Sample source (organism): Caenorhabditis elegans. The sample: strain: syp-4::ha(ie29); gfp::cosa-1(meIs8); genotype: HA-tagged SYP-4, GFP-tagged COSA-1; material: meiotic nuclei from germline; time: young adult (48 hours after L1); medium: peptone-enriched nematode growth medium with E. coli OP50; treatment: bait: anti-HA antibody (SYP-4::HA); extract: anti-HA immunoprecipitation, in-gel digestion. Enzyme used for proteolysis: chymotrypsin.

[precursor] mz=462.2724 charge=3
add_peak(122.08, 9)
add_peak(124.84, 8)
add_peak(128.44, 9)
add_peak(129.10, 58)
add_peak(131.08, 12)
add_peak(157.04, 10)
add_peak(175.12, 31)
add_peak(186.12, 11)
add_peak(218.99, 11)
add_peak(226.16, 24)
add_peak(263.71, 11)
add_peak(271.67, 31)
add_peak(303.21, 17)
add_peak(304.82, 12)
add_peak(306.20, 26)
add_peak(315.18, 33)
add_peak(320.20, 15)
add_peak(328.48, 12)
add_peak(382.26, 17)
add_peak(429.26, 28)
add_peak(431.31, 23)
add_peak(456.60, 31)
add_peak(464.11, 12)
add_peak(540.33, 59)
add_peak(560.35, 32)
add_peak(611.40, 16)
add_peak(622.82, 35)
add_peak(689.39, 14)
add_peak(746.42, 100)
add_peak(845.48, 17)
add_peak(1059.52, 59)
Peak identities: y1 = 175.12, y2 = 303.21, y3 = 431.31, y4 = 560.35, y5 = 689.39, y6 = 746.42, y7 = 845.48, b3 = 315.18, b5 = 540.33, b6^2+ = 320.20, y4-18^2+ = 271.67, a2 = 131.08, prec-17^3+ = 456.60, PK internal = 226.16, RPK internal = 382.26
Leading candidate: SARPKVGEEKKR
Chance of being right: 0.99
Close rivals: none found
Modifications: none; Calculated mass: 1383.7946 Da; Precursor error: +0.5 ppm; Intensity explained: 58%; Backbone bonds with an ion: 8 of 11; Source protein: Nucleolar protein 9 (CELE_ZK792.5, Q23591); Organism: Caenorhabditis elegans; Order not fixed by the main ion series: S1-R3, P4-K5